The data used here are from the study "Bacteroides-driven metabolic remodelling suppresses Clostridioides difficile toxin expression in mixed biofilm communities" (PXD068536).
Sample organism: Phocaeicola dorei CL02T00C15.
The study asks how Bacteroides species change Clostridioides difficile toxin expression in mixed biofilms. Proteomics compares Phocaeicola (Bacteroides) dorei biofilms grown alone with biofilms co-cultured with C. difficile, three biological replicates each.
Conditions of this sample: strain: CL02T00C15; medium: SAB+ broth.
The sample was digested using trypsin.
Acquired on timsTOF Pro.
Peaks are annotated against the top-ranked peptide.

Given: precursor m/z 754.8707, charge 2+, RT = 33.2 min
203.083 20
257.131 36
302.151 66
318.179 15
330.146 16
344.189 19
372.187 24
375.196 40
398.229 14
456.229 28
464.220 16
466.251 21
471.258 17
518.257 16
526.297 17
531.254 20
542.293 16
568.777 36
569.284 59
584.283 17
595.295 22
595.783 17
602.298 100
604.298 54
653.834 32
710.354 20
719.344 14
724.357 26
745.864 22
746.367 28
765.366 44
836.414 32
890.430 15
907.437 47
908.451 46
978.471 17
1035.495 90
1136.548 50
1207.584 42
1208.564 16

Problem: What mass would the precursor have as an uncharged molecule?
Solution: First m/z − 1.00728, then × 2: 1507.727 Da.

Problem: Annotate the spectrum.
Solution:
318.18,y3 +GNK
765.37,y6 +YHF
836.41,y7 +A
978.47,y9 +AA
1035.50,y10 +G
518.26,y10(2+)
1136.55,y11 +T
568.78,y11(2+)
1207.58,y12 +A
604.30,y12(2+)
653.83,y13(2+) +V
719.34,y14(2+) +M
203.08,b2 +AM
302.15,b3 +V
531.25,b6 +ATG
602.30,b7 +A
907.44,b10 +AAY
890.43,y8-NH3
595.30,y12-H2O(2+)
595.78,y12-NH3(2+)
710.35,y14-H2O(2+)
456.23,b5-H2O
584.28,b7-H2O
745.86,p-H2O(2+)
746.37,p-NH3(2+)

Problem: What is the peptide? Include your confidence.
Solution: AMVATGAAAYHFGNK
Probability: 99%

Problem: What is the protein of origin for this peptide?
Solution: Methylcobamide--CoM methyltransferase (FSA04_17065, A0A5C6KZ16), residues 241 to 255 (shared; other genes: 5).

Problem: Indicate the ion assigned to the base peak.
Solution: What appears at m/z 602.298 is b7, namely the first 7 residues (AMVATGA), charge 1+.